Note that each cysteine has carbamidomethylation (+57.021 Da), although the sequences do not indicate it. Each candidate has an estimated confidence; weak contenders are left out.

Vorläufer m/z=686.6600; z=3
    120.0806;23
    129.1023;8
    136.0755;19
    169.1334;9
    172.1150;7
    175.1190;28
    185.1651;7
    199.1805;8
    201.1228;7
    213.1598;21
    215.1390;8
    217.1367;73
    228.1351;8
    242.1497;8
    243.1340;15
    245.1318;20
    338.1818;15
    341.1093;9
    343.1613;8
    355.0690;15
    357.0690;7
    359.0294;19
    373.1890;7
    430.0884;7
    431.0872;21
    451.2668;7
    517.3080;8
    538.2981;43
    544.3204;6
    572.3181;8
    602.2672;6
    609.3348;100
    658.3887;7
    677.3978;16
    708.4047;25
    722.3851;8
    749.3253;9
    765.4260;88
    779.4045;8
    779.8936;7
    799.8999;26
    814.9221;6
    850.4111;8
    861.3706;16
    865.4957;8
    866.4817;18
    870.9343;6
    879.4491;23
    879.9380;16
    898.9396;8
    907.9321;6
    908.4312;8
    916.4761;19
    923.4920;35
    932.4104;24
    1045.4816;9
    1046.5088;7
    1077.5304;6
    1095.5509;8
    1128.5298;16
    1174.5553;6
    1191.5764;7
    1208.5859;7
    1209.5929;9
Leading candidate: MIQGGDFVNGDGTGVASIYR with an M+1 precursor
Conf.: 0.65
Other candidates: MIQGGDFVN[+0.9840]GDGTGVASIYR 0.25
Protein: Peptidyl-prolyl cis-trans isomerase H (PPIH, O43447)
Taxon: Homo sapiens
Observed mass: 2056.958 Da (M+1 peak)
Ion assignments, assuming the first:
- imm. F, 120.0806
- imm. Y, 136.0755
- y1+, 175.1190
- int SI, 201.1228
- a2+, 217.1367
- int GVA, 228.1351
- int IQ, 242.1497
- b2+, 245.1318
- y2+, 338.1818
- b3+, 373.1890
- y3+, 451.2668
- y4+, 538.2981
- b6+, 602.2672
- y5+, 609.3348
- y6+, 708.4047
- b7+, 749.3253
- y7+, 765.4260
- y8+, 866.4817
- y9+, 923.4920
- y11-H2O+, 1077.5304
- y11+, 1095.5509
- y12-H2O+, 1191.5764
- y12+, 1209.5929

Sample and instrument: The sample was taken from Homo sapiens. Dissociation method: HCD.